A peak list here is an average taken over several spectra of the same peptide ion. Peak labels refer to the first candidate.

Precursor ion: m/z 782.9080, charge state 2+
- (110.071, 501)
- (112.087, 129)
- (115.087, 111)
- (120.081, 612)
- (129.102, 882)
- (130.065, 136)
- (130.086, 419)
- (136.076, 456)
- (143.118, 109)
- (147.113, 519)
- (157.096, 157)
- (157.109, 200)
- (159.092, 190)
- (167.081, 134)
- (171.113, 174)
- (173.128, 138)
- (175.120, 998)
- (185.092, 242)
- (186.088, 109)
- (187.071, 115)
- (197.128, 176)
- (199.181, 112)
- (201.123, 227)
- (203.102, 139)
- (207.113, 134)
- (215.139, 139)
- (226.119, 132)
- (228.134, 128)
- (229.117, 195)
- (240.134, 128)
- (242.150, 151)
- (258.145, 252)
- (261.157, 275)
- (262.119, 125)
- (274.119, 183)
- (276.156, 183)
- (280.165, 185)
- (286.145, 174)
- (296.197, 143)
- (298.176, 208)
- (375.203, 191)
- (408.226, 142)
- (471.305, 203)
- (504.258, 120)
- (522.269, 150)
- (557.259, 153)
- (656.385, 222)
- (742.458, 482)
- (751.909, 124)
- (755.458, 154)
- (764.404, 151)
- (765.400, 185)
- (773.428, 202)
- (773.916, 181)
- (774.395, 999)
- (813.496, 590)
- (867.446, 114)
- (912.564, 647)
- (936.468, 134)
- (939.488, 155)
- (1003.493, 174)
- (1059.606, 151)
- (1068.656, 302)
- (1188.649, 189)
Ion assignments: {"112.087": "imm. R-NH3", "120.081": "imm. F", "157.109": "y1-H2O", "175.120": "y1", "286.145": "y2-NH3", "504.258": "y4-NH3", "773.916": "prec-H2O++", "774.395": "prec-NH3++", "936.468": "y8"}
Top hit: RLVMEAAC[Carbamidomethyl]LFAQR (0.60)

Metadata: Sample source (organism): Escherichia coli. MS/MS fragmentation: HCD.